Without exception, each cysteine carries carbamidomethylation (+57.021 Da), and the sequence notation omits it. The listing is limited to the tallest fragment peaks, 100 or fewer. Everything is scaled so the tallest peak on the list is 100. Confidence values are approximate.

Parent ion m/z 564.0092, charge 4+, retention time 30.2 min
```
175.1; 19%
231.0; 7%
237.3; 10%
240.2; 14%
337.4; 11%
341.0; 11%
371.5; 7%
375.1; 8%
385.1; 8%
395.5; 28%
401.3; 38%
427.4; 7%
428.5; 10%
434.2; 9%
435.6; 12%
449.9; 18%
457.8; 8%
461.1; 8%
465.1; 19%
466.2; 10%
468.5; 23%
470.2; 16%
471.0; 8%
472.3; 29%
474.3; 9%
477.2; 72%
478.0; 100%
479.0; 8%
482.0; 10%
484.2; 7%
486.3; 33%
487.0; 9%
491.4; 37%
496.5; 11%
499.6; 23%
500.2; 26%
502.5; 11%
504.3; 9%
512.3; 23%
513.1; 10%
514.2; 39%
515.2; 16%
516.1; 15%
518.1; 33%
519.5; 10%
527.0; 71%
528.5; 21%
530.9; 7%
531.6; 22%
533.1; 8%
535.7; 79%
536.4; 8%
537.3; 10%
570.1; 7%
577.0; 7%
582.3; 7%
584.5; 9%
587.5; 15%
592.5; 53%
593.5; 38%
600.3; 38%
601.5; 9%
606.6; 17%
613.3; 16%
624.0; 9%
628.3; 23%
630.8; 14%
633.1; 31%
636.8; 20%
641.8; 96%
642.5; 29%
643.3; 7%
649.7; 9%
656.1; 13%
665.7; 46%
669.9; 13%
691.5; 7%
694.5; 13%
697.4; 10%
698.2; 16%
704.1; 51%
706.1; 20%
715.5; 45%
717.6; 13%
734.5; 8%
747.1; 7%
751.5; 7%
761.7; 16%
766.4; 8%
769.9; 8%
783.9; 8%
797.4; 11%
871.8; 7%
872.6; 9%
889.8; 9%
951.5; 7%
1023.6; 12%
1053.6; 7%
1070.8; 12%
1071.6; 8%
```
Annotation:
mz,ion
175.1,y1
401.3,y3
449.9,b8^2+
472.3,y4
486.3,y8^2+
527.0,b10-18^2+
535.7,b10^2+
582.3,y5-18
584.5,b11^2+
592.5,y10^2+
600.3,y5
601.5,y5 M+1
613.3,b6
641.8,b12^2+
665.7,y17^3+
704.1,y18^3+
706.1,b13^2+
715.5,y6
769.9,b14^2+
889.8,y15^2+
Hits:
  GSDSEHRETAPDQKDQAPER (prob. 0.99)
Elemental formula: C89H141N31O38
Theoretical neutral mass: 2252.0054 Da
Precursor mass error: +1.0 ppm
From protein: Microtubule associated protein 1A (MAP1A, A0A3Q1M9Z4)
Protein positions: 1646-1665
Species: Bos taurus
Precursor neutral mass: 2252.008 Da
Order not fixed by the main ion series: G1-S2, S4-E5, R7-E8, T9-A10, P18-E19

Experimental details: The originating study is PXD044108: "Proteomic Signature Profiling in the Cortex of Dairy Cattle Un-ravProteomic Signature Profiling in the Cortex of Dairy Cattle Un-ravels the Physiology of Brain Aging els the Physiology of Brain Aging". The sample derives from Bos taurus. Sample conditions: material: brain cortex; health: healthy; treatment: aged (16-24 years). Enzyme: trypsin. Run on LTQ Orbitrap, fragmented with CID. Expect fragment mass errors of up to 0.5 m/z.